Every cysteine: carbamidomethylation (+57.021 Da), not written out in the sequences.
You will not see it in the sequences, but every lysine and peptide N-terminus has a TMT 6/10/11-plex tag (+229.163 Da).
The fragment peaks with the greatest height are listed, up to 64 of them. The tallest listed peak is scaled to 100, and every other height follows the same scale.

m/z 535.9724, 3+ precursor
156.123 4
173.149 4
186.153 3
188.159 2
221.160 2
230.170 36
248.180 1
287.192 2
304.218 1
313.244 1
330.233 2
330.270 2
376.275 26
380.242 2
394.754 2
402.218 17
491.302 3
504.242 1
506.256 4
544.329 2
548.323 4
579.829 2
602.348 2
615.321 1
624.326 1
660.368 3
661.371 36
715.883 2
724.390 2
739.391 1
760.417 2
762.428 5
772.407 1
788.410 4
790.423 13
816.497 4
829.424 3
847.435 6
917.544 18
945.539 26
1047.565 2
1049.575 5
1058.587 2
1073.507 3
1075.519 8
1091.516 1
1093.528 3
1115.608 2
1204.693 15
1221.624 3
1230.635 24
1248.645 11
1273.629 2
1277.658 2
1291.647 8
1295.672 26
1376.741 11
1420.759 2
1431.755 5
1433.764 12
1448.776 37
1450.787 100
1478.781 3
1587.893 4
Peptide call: GDKGEP[Oxidation]GDK (confidence 0.90)
Intensity explained: 43%
Backbone bonds with an ion: 8 of 8
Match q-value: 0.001
Protein's organism: Mus musculus
Measured neutral mass: 1604.895 Da
Stretches of unproven order: none
Fragment ions:
mz,ion
230.170,intact tag
287.192,b_1
376.275,y_1
380.242,b_3++
402.218,b_2
491.302,y_2
544.329,int. KGE
548.323,y_3
660.368,y_8++
661.371,y_4
772.407,y_5-H2O
816.497,b_4
829.424,y_6-H2O
847.435,y_6
917.544,a_5
945.539,b_5
1058.587,b_6
1115.608,b_7
1204.693,y_7
1230.635,b_8

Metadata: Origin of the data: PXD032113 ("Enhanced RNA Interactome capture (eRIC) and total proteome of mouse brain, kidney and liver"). Sample from Mus musculus. Sample conditions: strain: C57BL/6J; genotype: wild type. Digestion: trypsin. Acquired on Orbitrap Fusion Lumos.